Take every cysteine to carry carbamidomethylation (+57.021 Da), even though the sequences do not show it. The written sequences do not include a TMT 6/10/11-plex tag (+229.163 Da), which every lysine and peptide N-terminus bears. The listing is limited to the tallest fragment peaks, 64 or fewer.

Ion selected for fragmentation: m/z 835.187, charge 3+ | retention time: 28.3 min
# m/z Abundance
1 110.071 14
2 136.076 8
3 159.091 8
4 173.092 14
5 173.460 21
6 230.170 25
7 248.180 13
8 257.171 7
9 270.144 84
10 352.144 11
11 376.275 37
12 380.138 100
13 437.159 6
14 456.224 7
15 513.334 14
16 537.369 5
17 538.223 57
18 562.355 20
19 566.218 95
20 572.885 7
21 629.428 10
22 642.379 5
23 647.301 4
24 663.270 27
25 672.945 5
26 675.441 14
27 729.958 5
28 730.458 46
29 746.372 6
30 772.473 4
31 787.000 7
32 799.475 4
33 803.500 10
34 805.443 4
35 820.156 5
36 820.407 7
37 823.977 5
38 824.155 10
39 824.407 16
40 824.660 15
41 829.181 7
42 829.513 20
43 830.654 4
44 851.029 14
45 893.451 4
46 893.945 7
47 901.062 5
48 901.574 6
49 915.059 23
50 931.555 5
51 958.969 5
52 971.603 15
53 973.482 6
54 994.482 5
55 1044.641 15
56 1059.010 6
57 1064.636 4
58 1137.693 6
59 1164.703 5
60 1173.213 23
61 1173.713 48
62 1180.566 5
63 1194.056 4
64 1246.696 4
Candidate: KKEAISDLQQLWK
Conf.: secure
Mods: only the fixed ones | Chemical formula: C104[13C]16H199N23[15N]4O29 | Theoretical neutral mass: 2502.5345 Da | Backbone bonds with an ion: 10 of 12 | Species: Homo sapiens | Order taken from the database: K1-E3
Explained peaks:
159.091: imm(W)
230.170: intact tag
376.275: y(1)
537.369: b(3)++
562.355: y(2)
572.885: b(4)++
629.428: b(5)++
672.945: b(6)++
675.441: y(3)
730.458: b(7)++
787.000: b(8)++
803.500: y(4)
829.181: precursor-H2O+++
829.513: precursor-NH3+++
851.029: b(9)++
915.059: b(10)++
931.555: y(5)
971.603: b(11)++
1044.641: y(6)
1064.636: b(12)++
1246.696: y(8)

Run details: The sample originates from Homo sapiens. Sample conditions: material: sperm from semen; clinical group: normal. Cleavage enzyme: trypsin. Acquisition: HCD on Orbitrap Fusion.